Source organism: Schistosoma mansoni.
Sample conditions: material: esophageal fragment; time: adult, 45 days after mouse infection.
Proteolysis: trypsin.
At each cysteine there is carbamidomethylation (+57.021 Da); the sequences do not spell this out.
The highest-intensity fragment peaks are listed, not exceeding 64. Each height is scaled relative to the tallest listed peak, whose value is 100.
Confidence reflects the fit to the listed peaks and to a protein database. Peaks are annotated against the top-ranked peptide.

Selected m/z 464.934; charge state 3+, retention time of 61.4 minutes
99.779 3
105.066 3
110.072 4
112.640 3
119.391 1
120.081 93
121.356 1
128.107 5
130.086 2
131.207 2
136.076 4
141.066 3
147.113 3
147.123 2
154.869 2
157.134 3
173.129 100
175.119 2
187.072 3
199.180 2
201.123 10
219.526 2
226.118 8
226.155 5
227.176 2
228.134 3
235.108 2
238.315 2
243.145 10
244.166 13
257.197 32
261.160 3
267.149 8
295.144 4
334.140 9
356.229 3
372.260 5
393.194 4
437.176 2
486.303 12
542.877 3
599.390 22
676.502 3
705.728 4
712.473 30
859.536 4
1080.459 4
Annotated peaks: 147.113 -> y1 | 244.166 -> y2 | 372.260 -> y3 | 486.303 -> y4 | 599.390 -> y5 | 712.473 -> y6 | 859.536 -> y7 | 201.123 -> b2 | 130.086 -> y1-NH3 | 226.155 -> y2-H2O | 173.129 -> a2 | 187.072 -> internal AD | 199.180 -> internal LI-CO | 227.176 -> internal LI | 228.134 -> internal IN | 243.145 -> internal NK | 261.160 -> internal FL | 267.149 -> internal FF-CO | 295.144 -> internal FF | 334.140 -> internal ADF | 356.229 -> internal INK | 120.081 -> imm F
Candidate sequences: {"SIADFFLINKPK": 0.99}
PTMs: none; Elemental formula: C67H105N15O17; Calculated monoisotopic mass: 1391.7813 Da; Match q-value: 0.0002; Species: Schistosoma mansoni; Measured neutral mass: 1391.780 Da; Stretches of unproven order: S1-I2, A3-F5